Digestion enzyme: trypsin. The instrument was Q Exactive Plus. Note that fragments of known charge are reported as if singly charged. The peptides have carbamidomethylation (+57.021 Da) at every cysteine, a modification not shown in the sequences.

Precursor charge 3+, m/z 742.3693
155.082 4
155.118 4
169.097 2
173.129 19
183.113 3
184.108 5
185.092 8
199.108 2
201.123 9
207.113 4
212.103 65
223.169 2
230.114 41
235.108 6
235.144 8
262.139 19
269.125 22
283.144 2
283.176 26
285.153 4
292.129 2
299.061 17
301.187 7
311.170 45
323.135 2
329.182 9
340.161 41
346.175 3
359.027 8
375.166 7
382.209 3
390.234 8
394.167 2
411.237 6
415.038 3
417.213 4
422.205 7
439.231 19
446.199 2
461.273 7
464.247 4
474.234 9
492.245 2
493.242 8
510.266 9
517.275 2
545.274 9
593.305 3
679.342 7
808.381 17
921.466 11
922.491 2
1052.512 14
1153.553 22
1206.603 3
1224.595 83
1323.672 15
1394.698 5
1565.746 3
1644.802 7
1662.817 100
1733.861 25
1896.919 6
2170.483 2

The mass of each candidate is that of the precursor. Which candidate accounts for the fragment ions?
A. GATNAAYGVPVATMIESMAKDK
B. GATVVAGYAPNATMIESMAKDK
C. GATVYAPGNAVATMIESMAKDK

Best fit: C
Series b and y, matched ions: 11 for A, 12 for B and 18 for C.

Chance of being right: 99%
Explained peaks: y16 at 1662.817; y11 at 1224.595; b3-H2O at 212.103; b4-H2O at 311.170; int APGN at 340.161; b3 at 230.114; y17 at 1733.861; int PGN at 269.125; y10 at 1153.553; int TV-CO at 173.129; int PGNAV at 439.231; y2 at 262.139; y7 at 808.381; y12 at 1323.672; y9 at 1052.512; y8 at 921.466; int PGNAVA at 510.266; b6-H2O at 545.274; b5-H2O at 474.234; int TV at 201.123; b4 at 329.182; y3 at 390.234; a4 at 301.187; y4 at 461.273; y6 at 679.342; y16-H2O at 1644.802; y18 at 1896.919; int YA at 235.108; y13 at 1394.698; a5 at 464.247; int PG at 155.082; int YA-CO at 207.113; int ATMI at 417.213; int TV-H2O at 183.113; y15 at 1565.746; int AP at 169.097; b5 at 492.245